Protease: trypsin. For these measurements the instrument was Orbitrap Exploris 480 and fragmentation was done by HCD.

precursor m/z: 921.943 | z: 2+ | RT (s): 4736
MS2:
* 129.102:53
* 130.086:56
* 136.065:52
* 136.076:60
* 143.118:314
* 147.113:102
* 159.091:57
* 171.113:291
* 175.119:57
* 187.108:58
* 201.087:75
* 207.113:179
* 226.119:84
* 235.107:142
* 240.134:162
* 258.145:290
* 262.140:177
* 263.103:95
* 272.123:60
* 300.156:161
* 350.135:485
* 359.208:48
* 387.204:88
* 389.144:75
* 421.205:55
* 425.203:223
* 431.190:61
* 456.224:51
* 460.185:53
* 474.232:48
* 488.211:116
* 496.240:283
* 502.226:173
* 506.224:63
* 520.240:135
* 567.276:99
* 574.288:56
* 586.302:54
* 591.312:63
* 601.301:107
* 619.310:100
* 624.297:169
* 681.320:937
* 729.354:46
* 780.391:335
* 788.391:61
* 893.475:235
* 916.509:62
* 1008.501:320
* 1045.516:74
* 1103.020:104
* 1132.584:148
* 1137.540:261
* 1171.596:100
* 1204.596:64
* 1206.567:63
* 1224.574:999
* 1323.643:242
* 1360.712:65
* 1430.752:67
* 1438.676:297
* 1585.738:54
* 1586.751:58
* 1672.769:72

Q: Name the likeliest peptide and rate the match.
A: {"GLSFDVSEDLVGGAAYDK": 0.99}

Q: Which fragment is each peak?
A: 147.113 = y1, 262.140 = y2, 425.203 = y3, 496.240 = y4, 567.276 = y5, 624.297 = y6, 681.320 = y7, 780.391 = y8, 893.475 = y9, 1008.501 = y10, 1137.540 = y11, 1224.574 = y12, 1323.643 = y13, 1438.676 = y14, 1585.738 = y15, 1672.769 = y16, 171.113 = b2, 258.145 = b3, 520.240 = b5, 619.310 = b6, 129.102 = y1-H2O, 130.086 = y1-NH3, 1206.567 = y12-H2O, 240.134 = b3-H2O, 387.204 = b4-H2O, 502.226 = b5-H2O, 601.301 = b6-H2O, 143.118 = a2, 591.312 = a6, 187.108 = int VS, 207.113 = int SF-CO, 235.107 = int SF, 263.103 = int FD, 350.135 = int SFD, 136.076 = Imm-Y, 1586.751 = y15+i